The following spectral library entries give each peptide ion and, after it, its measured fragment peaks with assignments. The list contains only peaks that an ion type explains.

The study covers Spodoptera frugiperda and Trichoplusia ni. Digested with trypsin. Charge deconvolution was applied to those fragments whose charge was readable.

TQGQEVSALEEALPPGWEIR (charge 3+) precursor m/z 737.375
175.1191	2	y1
230.1136	2	b2
231.0963	3	internal EE-28
241.0819	1	internal EE-18
243.1337	2	internal LE
259.0930	4	internal EE
288.2044	2	y2
372.1792	2	internal LEE
544.2415	1	b5
567.2579	1	internal PPGWE
625.2980	2	b6-18
643.3065	5	b6
660.3511	5	y5
757.4017	18	y6
783.3648	7	b8-18
801.3782	8	b8
836.4402	2	y7-18
837.4272	4	y7-17
854.4532	100	y7
896.4497	3	b9-18
914.4634	11	b9
967.5460	6	y8
1025.4794	1	b10-18
1038.5743	3	y9
1043.5054	7	b10
1172.5393	3	b11
1243.5898	2	b12
Confidence: very high, 99%

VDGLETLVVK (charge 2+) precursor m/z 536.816
129.1024	2	y1-18
130.0862	2	y1-17
143.1185	12	internal GL-28
147.1128	9	y1
171.1125	2	internal GL
187.1080	27	a2
215.1030	34	b2
215.1385	2	internal TL
246.1815	12	y2
272.1244	26	b3
286.1409	4	internal DGL
314.2079	4	internal TLV
345.2518	12	y3
443.2490	6	internal ETLV
458.3337	4	y4
559.3809	25	y5
688.4246	60	y6
710.3740	2	b7-18
728.3855	5	b7
801.5060	9	y7
809.4424	2	b8-18
858.5308	96	y8
955.5417	10	y9-18
973.5581	100	y9
Confidence: very high, 99%

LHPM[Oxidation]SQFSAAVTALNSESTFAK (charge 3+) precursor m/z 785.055
120.0807	11	Imm-F
129.1021	7	y1-18
147.1126	11	y1
173.0934	8	internal TA
251.1505	31	b2
365.2191	9	y3
463.7147	14	b8-18(2+)
508.2431	9	b9(2+)
543.7585	15	b10(2+)
634.8094	14	b12-18(2+)
769.3683	15	y7
857.3915	9	b7
883.4185	71	y8
926.4150	14	b8-18
996.5027	57	y9
997.4597	47	b9-18
1015.4634	26	b9
1067.5366	38	y10
1086.5024	100	b10
1168.5861	86	y11
Confidence: very high, 99%

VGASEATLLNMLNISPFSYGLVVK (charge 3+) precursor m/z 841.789
147.1132	3	y1
157.0974	8	b2
200.1396	5	a3
217.1344	5	internal PF-28
228.1346	14	b3
245.1291	5	internal PF
246.0903	3	internal NM
246.1817	5	y2
314.1514	4	internal SPF-18
315.1652	5	b4
332.1602	5	internal SPF
345.2486	4	y3
359.1759	8	internal LNM
421.2100	2	internal SYGL
426.1973	3	b5-18
444.2122	3	b5
473.2152	3	internal NMLN
515.2518	3	b6
515.3583	9	y5
552.2496	4	internal PFSYG
598.2831	7	b7-18
616.2899	4	b7
665.3337	12	internal PFSYGL
678.4213	8	y6
711.3666	13	b8-18
729.3806	13	b8
765.4507	20	y7
912.5212	17	y8
938.4951	4	b10-18
939.4841	8	b10-17
956.5049	27	b10
1009.5729	100	y9
1069.5292	11	b11-18
1087.5474	33	b11
1096.6045	77	y10
1183.6044	5	b12-17
1200.6318	6	b12
1209.6901	17	y11
1314.6836	7	b13
1323.7314	23	y12
1436.8168	4	y13
Confidence: very high, 99%